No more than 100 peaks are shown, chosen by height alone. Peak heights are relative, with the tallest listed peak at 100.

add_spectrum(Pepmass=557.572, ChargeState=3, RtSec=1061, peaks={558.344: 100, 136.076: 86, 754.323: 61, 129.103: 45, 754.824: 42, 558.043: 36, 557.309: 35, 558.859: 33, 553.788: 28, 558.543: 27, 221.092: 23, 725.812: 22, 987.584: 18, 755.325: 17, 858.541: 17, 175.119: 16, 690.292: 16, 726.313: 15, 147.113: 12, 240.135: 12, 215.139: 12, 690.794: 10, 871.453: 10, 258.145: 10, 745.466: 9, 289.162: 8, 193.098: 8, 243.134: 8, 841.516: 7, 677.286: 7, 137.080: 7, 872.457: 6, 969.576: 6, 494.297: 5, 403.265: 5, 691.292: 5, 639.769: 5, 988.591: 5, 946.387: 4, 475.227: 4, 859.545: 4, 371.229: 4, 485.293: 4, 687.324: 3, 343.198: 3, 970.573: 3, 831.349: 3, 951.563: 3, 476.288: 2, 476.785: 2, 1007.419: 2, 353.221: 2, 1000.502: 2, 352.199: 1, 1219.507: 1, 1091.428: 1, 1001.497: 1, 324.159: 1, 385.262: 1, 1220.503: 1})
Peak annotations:
- Y immonium, 136.08
- Y immonium 13C, 137.08
- y1+, 175.12
- a2+, 193.10
- b2+, 221.09
- y2+, 289.16
- y4+, 475.23
- y11++, 639.77
- y6+, 677.29
- y12++, 690.29
- y12++ 13C, 690.79
- y12++ 13C2, 691.29
- y13++, 725.81
- y13++ 13C, 726.31
- y14++, 754.32
- y14++ 13C, 754.82
- y14++ 13C2, 755.33
Best candidate: YGATDRSQDDSGENR - 99%
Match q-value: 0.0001 | Precursor neutral mass: 1669.694 Da | Residues whose order the peaks leave open: D5-D9, D10-S11, G12-E13
Probably mixed in: KELTQIKQK/2 at m/z 558.34, with y1+ 147.11, b2+ 258.15, b3+ 371.23, y3+ 403.27, b7+ 841.52, y7+ 858.54, b8+ 969.58, y8+ 987.58

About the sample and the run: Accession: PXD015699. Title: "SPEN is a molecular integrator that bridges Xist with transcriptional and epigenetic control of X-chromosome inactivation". Organism: Mus musculus. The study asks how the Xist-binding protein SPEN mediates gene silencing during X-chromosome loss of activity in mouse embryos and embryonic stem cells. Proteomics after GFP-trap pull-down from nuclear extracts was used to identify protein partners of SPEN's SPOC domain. Experimental condition: material: nuclear extract; extract: GFP-trap immunoprecipitate. Protease for the digest: trypsin. Instrument: Q Exactive HF-X, HCD.